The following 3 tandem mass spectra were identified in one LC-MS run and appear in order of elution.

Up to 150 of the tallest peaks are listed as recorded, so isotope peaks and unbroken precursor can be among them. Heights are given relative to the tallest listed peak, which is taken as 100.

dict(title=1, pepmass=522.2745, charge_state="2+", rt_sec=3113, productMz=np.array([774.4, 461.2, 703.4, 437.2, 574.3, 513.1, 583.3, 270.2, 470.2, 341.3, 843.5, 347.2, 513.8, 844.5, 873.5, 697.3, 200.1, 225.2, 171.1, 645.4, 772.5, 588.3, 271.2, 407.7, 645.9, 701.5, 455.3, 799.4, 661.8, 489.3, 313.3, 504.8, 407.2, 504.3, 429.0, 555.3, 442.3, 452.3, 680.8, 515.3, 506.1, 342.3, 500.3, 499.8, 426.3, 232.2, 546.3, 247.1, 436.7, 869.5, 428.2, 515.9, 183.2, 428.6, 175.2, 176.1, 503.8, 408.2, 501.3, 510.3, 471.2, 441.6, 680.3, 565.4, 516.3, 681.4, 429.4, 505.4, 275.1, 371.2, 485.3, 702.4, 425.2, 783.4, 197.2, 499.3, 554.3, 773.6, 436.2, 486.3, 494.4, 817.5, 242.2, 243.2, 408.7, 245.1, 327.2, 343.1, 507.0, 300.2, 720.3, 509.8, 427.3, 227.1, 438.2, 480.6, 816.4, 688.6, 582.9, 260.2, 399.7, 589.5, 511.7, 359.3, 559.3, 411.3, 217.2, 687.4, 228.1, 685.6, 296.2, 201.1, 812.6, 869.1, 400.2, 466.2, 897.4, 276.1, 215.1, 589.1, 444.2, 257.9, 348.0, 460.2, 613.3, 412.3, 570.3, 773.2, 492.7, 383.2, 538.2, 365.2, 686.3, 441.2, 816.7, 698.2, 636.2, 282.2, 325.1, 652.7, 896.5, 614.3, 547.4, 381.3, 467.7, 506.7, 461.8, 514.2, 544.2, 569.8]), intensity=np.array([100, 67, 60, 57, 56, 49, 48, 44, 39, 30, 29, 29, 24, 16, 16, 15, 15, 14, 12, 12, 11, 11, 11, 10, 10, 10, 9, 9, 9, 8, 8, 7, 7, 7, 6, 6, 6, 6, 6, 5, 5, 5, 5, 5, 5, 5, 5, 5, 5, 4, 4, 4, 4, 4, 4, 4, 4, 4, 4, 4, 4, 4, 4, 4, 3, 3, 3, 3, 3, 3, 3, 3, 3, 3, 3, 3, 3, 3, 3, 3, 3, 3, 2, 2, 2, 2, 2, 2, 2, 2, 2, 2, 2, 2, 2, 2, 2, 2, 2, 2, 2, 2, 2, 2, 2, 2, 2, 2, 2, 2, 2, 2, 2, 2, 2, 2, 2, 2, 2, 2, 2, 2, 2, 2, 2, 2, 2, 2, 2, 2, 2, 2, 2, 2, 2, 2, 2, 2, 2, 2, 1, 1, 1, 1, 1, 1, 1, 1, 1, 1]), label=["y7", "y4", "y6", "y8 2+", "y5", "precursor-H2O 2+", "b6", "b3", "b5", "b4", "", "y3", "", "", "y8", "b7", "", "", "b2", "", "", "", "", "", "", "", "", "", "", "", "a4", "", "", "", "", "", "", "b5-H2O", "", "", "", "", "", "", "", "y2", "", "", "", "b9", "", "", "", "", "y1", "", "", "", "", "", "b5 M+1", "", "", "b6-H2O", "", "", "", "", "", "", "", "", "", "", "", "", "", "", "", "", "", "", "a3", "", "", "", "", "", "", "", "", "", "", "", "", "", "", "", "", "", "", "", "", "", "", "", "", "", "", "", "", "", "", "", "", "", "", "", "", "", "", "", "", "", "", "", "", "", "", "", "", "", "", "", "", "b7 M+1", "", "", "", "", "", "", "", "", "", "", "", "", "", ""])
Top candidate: GLVAEINN[+0.9840]GR
Conf.: very strong
Chemical formula: C43H74N14O16 | Mass error: -6.0 ppm | Bonds covered: 8 of 9 | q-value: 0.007

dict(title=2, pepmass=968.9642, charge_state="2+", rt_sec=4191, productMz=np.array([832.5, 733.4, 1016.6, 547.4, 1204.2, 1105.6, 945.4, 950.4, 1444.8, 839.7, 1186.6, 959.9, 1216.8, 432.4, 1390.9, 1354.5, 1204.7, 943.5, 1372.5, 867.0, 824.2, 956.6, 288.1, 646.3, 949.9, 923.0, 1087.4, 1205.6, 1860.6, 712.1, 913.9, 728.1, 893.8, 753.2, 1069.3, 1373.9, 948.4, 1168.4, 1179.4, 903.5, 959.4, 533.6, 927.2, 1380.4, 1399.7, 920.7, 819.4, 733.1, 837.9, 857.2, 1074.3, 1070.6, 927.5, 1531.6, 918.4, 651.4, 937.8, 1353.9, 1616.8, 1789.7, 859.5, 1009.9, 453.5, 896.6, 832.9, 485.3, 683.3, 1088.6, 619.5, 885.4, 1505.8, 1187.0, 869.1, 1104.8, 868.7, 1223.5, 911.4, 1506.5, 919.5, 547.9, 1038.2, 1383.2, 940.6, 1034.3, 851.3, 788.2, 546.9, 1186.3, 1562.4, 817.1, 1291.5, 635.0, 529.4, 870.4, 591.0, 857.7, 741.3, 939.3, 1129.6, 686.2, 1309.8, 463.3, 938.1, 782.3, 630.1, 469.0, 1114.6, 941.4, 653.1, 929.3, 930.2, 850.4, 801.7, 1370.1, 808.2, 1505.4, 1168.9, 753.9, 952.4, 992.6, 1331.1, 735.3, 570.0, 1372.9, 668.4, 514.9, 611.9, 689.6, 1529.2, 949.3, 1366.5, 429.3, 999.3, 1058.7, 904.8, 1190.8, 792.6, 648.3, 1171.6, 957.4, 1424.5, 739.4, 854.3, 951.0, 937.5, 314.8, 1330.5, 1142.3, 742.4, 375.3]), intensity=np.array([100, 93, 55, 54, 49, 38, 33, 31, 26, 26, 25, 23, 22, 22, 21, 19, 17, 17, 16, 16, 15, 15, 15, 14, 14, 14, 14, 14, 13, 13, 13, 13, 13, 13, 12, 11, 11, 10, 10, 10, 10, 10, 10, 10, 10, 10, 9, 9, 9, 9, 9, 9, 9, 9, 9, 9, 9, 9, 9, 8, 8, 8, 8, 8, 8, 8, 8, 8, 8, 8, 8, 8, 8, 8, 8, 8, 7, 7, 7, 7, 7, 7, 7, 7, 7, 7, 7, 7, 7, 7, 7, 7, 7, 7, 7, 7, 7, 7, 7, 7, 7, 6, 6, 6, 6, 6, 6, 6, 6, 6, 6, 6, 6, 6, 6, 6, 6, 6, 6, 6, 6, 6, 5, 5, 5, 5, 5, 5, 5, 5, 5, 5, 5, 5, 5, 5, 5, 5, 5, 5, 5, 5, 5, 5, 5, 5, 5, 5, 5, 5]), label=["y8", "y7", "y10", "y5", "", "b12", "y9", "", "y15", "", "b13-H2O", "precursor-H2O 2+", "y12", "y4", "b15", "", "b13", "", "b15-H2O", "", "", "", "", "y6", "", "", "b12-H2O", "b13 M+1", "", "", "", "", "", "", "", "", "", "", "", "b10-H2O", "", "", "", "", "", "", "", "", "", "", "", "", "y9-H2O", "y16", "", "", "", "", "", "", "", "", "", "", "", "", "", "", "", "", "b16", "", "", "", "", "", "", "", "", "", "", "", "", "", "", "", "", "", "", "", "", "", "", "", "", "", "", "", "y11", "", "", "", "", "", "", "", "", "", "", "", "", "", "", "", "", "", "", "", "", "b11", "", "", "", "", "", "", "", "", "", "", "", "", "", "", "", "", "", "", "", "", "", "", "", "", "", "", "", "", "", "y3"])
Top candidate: C[+57.0215]GSTSGGNSIAIVSVN[+0.9840]GVEK
Conf.: very strong
Chemical formula: C78H133N23O32S | Mass error: -3.6 ppm | Bonds covered: 12 of 19 | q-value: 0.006

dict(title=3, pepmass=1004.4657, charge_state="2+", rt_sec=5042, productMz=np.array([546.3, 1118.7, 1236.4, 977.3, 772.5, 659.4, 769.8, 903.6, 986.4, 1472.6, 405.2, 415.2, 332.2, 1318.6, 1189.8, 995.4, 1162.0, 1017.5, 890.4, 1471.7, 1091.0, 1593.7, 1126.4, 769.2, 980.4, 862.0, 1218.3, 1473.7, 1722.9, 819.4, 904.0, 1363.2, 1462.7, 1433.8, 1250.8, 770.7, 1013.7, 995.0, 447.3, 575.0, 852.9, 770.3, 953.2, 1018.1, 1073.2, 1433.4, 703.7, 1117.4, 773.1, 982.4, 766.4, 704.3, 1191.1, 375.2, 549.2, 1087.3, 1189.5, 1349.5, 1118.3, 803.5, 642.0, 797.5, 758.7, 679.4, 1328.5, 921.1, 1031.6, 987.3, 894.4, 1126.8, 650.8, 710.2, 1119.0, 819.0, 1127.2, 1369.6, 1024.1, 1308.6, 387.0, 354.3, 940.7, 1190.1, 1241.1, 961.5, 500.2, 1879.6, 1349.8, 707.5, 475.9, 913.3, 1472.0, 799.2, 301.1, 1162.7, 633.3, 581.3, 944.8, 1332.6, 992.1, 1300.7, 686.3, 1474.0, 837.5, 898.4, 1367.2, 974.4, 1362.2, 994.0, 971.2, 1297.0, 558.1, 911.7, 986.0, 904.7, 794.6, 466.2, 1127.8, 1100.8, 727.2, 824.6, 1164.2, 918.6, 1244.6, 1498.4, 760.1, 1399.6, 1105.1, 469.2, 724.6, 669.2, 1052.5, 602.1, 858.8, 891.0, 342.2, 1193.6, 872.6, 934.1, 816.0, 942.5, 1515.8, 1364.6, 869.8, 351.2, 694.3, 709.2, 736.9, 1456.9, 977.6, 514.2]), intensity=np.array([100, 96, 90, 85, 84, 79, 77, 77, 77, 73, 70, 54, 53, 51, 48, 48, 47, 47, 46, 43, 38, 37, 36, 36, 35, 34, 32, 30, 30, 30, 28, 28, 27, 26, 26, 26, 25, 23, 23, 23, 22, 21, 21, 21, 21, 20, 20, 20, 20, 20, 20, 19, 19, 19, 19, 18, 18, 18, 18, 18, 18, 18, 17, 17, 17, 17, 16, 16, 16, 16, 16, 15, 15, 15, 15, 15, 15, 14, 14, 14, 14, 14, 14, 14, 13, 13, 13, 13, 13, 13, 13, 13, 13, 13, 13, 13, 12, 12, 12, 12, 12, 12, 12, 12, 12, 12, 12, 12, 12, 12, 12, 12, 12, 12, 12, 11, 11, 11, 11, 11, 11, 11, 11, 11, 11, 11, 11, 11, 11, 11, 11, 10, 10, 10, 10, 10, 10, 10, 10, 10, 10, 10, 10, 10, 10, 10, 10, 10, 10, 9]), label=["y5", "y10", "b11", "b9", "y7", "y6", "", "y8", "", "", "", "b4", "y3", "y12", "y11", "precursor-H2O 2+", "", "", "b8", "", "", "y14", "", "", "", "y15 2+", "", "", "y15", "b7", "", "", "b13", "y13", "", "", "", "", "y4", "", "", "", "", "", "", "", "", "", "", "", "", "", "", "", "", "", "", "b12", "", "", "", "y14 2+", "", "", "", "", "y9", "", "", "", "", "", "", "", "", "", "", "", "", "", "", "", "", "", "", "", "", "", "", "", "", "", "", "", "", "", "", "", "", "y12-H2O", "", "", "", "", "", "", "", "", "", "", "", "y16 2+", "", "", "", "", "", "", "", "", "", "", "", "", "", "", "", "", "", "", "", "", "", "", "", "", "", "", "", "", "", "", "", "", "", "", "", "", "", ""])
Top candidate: [+27.9949]-GTVEC[+57.0215]DEASQMLIVDGKK
Conf.: strong
Chemical formula: C82H138N22O32S2 | Mass error: -6.0 ppm | Bonds covered: 14 of 17 | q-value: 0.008

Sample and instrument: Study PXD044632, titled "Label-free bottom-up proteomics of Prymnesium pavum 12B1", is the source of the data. The sample under study is from Prymnesium parvum. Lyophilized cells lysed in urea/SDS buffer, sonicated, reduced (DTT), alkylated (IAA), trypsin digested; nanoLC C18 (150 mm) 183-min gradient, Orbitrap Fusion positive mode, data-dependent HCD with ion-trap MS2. The protein sample was treated with trypsin for digestion. How were the spectra acquired? On Orbitrap Fusion, using CID. Low-resolution MS/MS; allow 0.5 m/z on fragment masses.